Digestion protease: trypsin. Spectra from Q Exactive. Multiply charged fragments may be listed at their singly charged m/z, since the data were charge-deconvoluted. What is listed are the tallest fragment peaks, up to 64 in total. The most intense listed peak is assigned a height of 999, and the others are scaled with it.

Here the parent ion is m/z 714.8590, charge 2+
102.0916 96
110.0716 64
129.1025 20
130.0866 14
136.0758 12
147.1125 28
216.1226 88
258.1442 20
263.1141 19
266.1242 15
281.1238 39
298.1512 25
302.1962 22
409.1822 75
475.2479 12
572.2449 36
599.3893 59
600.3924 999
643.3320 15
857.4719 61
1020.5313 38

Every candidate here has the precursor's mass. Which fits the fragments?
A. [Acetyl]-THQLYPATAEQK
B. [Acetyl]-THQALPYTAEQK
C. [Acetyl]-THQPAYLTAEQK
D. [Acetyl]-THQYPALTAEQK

Best fit: D
For the b and y ions, the match counts are 6 for A, 6 for B, 6 for C and 8 for D.

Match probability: 99%
Annotated peaks:
- imm H, 110.0716
- y1-H2O, 129.1025
- y1-NH3, 130.0866
- imm Y, 136.0758
- y1, 147.1125
- y2-NH3, 258.1442
- b2-H2O, 263.1141
- b2, 281.1238
- b3, 409.1822
- y4, 475.2479
- b4, 572.2449
- y11²⁺, 643.3320
- y8, 857.4719
- y9, 1020.5313